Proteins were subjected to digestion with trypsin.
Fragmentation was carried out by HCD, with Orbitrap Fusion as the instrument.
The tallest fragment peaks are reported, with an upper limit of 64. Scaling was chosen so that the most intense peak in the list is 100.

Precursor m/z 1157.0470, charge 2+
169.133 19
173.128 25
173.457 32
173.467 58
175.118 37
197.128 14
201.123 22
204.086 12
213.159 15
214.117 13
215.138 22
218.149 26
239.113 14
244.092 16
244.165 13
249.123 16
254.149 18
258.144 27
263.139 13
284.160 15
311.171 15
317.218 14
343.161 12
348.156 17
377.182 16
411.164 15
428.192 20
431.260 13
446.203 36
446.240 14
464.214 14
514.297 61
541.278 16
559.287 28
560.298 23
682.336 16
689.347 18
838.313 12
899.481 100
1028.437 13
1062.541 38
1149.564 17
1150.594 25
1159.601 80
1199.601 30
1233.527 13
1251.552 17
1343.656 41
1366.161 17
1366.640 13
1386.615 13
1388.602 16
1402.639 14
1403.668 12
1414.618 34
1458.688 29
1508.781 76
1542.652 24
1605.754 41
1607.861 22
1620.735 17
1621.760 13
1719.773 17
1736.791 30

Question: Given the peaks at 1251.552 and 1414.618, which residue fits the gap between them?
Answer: The match is tyrosine (Y): gap 163.066, residue mass 163.063.

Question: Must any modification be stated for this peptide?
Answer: Negative.

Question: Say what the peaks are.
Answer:
- 218.149: y2
- 317.218: y3
- 431.260: y4
- 560.298: y5
- 689.347: y6
- 899.481: y8
- 1062.541: y9
- 1199.601: y10
- 1343.656: y12
- 1458.688: y13
- 1605.754: y14
- 1736.791: y15
- 377.182: b4
- 464.214: b5
- 1251.552: b12
- 1414.618: b13
- 201.123: y2-17
- 1719.773: y15-17
- 446.203: b5-18
- 559.287: b6-18
- 1233.527: b12-18
- 1386.615: a13
- 343.161: internal-ENV
- 682.336: internal-PIEENV

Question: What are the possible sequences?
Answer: AGFTSIMFDGSHYPIEENVAK - 0.99